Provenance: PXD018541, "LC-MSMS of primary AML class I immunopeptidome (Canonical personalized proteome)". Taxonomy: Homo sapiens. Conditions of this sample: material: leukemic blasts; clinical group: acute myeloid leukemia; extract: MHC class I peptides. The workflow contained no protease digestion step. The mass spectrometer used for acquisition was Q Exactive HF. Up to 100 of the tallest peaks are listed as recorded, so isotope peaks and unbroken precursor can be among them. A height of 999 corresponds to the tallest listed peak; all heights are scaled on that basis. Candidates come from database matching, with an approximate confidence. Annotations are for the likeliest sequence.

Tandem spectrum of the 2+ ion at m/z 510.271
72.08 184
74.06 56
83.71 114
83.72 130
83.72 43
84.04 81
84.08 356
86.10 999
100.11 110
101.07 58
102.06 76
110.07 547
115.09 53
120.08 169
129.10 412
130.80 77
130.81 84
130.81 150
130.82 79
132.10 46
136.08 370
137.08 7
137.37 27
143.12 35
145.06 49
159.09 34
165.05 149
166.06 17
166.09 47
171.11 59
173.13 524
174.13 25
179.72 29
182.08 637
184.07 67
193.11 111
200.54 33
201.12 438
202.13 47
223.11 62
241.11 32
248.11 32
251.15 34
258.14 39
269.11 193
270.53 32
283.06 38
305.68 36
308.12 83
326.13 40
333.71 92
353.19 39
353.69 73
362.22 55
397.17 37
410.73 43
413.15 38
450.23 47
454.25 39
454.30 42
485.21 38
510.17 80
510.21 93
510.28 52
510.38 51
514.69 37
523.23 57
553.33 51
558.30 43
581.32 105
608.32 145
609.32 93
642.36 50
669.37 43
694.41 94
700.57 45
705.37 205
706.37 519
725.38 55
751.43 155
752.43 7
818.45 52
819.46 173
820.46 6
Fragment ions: 84.08 (imm. K-NH3); 86.10 (imm. L/I); 110.07 (imm. H); 136.08 (imm. Y); 137.08 (imm. Y M+1); 182.08 (y1); 241.11 (a2); 258.14 (LGS internal); 269.11 (b2); 308.12 (y3-H2O); 326.13 (y3); 410.73 (b8-H2O²⁺); 450.23 (b4-H2O); 553.33 (a5); 581.32 (b5); 694.41 (b6); 751.43 (b7); 752.43 (b7 M+1)
Call: HMKALLGSY
Confidence: probable, 95%
Modifications: none; Elemental formula: C46H74N12O12S; Matched intensity: 38%; Cleavages seen: 5 of 8; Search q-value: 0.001; Protein match: F-BAR domain only protein 1 (FCHO1, O14526); Position in protein: 210-218; Precursor neutral mass: 1018.527 Da; Order taken from the database: H1-M2, K3-L5